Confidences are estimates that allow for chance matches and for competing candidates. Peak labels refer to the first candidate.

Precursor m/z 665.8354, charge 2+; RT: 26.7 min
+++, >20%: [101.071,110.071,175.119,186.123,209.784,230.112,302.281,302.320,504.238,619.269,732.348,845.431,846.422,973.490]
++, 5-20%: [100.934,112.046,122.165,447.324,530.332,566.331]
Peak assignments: 101.071 -> a2+ | 732.348 -> y6+ | 504.238 -> y4+ | 230.112 -> b3+ | 845.431 -> y7+ | 175.119 -> y1+ | 973.490 -> y8+ | 619.269 -> y5+
Match: GATQQLLDEAER
How sure: secure, 99%
Molecular formula: C54H91N17O22
Monoisotopic mass: 1329.6525 Da
Precursor error: +2.8 ppm
Bonds covered: 7 of 11
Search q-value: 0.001
Neutral mass: 1329.656 Da

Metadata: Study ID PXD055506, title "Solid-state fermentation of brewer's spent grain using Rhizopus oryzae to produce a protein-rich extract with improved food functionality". Organisms in this study: Hordeum vulgare and Rhizopus arrhizus. Proteins extracted in iST PreOmics Lyse buffer with focused ultrasonication, digested with the iST PreOmics kit; LC-MS/MS on a Q Exactive HF. Conditions of this sample: treatment: solid-state fermentation with Rhizopus oryzae; material: brewer's spent grain. Proteins were cut into peptides with trypsin. Spectra from Q Exactive HF, fragmentation method HCD.